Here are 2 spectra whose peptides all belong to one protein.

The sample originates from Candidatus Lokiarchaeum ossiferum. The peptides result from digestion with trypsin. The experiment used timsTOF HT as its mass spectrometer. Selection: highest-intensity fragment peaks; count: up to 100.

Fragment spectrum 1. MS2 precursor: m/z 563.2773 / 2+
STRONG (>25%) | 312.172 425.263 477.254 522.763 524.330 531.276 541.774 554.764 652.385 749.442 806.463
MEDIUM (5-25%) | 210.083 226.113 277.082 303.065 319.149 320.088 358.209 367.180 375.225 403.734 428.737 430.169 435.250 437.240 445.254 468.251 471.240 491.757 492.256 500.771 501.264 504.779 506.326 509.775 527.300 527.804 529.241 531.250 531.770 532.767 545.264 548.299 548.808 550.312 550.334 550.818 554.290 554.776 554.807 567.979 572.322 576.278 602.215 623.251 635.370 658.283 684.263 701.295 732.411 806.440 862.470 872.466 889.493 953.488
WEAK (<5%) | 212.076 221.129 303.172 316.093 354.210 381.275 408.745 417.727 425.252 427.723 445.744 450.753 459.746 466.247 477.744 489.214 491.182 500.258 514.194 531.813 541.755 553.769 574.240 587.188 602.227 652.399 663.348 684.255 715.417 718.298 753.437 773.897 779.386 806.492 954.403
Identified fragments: y(3) = 425.263; y(4) = 524.330; y(5) = 652.385; y(6) = 749.442; y(6)++ = 375.225; y(7) = 806.463; y(7)++ = 403.734; y(8) = 953.488; y(8)++ = 477.254; b(2) = 320.088; b(5) = 602.227; b(6) = 701.295; y(5)-NH3 = 635.370; y(6)-NH3 = 732.411; y(8)-CH4SO++ = 445.254; b(6)-NH3 = 684.263; precursor-CH4SO++ = 531.276; precursor-NH3++ = 554.764
Best match: [Carbamyl]-EM[Oxidation]GPQVIHR
Estimated confidence: 90%

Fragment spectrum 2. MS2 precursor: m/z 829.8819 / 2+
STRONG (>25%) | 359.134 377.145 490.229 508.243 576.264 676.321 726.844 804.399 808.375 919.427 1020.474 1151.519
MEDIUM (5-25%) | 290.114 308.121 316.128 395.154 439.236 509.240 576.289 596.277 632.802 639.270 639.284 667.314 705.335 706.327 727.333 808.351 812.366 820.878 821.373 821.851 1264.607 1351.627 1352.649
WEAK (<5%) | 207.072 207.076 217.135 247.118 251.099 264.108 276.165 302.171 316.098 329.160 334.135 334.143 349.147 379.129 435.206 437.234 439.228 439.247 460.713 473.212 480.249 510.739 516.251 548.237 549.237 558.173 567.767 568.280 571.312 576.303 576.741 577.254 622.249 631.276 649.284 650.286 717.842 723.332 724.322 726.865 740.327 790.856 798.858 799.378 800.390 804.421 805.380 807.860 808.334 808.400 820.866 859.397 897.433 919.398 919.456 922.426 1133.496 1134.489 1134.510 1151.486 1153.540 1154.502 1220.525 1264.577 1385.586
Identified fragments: y(2) = 276.165; y(3) = 439.228; y(4) = 576.289; y(5) = 705.335; y(6) = 804.399; y(7) = 919.427; y(8) = 1020.474; y(8)++ = 510.739; y(9) = 1151.519; y(9)++ = 576.264; y(10) = 1264.607; y(10)++ = 632.802; y(11) = 1351.627; y(11)++ = 676.321; y(12)++ = 726.844; b(1) = 207.076; b(2) = 308.121; b(3) = 395.154; b(4) = 508.243; b(5) = 639.284; b(6) = 740.327; b(10) = 1220.525; y(9)-H2O = 1133.496; y(9)-NH3 = 1134.489; y(11)-H2O++ = 667.314; y(12)-H2O++ = 717.842; b(2)-H2O = 290.114; b(3)-H2O = 377.145; b(4)-H2O = 490.229; a(4) = 480.249; precursor-H2O++ = 820.878; precursor-NH3++ = 821.373; internal TSI = 302.171
Best match: [Carbamyl]-YTSIMTDVEHYTR
Estimated confidence: 90%

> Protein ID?
Actin, cytoplasmic 2 (NEF87_003313, A0ABY6HUK8).

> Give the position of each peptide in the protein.
YTSIMTDVEHYTR (41-53), EMGPQVIHR (367-375).

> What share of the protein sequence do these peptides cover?
Of 377 residues, they cover 22 (6%).